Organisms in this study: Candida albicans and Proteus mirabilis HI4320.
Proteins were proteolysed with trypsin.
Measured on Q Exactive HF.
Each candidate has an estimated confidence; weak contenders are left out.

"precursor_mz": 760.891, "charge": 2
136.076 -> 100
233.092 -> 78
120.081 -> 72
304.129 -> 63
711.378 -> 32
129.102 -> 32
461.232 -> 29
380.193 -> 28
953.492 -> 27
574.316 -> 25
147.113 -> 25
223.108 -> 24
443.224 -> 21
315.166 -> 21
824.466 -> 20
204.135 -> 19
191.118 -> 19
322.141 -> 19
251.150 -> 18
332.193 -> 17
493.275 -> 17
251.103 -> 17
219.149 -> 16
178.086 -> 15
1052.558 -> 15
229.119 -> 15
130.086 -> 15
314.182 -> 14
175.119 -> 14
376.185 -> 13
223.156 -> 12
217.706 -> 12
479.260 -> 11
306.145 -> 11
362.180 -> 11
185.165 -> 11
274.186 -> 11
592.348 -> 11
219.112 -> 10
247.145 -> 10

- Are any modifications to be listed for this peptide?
  No, nothing to report.

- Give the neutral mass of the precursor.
  By the relation M = (m/z − 1.00728) × 2, M is 1519.767 Da.

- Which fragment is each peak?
  147.113 y1 | 204.135 y2 | 332.193 y3 | 461.232 y4 | 574.316 y5 | 711.378 y6 | 824.466 y7 | 953.492 y8 | 1052.558 y9 | 251.103 b2 | 322.141 b3 | 129.102 y1-H2O | 130.086 y1-NH3 | 314.182 y3-H2O | 315.166 y3-NH3 | 443.224 y4-H2O | 233.092 b2-H2O | 304.129 b3-H2O | 223.108 a2 | 191.118 int(AF-CO) | 219.112 int(AF) | 219.149 int(FV-CO) | 223.156 int(LH-CO) | 229.119 int(VE) | 247.145 int(FV) | 251.150 int(LH) | 306.145 int(SAF) | 362.180 int(ELH-H2O) | 376.185 int(FVE) | 380.193 int(ELH) | 479.260 int(VELH) | 493.275 int(ELHI) | 120.081 imm F | 136.076 imm Y

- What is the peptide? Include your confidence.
  - YSAFVELHIEQGK (prob. 0.99)

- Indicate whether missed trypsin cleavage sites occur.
  No.

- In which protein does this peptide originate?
  Amidohydrolase/metallopeptidase (PMI0287, B4EUM2, Proteus mirabilis), residues 190 to 202.

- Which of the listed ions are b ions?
  b2 and b3.

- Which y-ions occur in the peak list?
  y1, y2, y3, y4, y5, y6, y7, y8 and y9.